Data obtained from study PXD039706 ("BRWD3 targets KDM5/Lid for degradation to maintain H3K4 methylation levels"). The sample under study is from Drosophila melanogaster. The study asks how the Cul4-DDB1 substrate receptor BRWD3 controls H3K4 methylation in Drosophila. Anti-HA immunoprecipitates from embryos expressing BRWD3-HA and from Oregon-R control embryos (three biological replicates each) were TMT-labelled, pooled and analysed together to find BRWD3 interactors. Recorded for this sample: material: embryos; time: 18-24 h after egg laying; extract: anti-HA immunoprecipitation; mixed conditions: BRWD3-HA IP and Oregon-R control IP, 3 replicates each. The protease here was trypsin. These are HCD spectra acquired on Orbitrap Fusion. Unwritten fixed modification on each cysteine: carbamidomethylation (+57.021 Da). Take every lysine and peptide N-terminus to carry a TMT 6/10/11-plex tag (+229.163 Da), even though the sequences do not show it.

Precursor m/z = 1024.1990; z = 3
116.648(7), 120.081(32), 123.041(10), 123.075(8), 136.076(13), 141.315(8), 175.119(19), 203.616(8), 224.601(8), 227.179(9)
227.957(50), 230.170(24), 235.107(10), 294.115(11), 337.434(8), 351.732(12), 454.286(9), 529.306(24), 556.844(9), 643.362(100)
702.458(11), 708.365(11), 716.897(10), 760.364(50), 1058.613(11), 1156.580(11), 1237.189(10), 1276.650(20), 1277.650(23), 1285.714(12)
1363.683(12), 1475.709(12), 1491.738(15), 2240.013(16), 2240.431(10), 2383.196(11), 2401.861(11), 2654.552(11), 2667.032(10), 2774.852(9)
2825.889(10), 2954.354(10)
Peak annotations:
175.12	y1+
708.37	y6+
1276.65	y11+
1363.68	y12+
1491.74	y13+
702.46	b2+
351.73	b2++
529.31	b6++
1285.71	b8+
643.36	b8++
716.90	b9++
120.08	immonium F
230.17	cleaved tag
1277.65	y11+ iso1
Call: KDGSPNIDFFQSPETLQGFESIR
ID confidence: 0.90
Mods: only the fixed ones | Formula: C132[13C]8H214N32[15N]2O43 | Precursor error: -2.0 ppm | Bonds covered: 9 of 22 | Protein: Brahma associated protein 155 kDa (mor, Q9VF03) | Protein positions: 8-30 | Observed mass: 3069.575 Da | Order not shown by the fragments: K1-D2, G3-N6, I7-D8, P13-Q17, G18-I22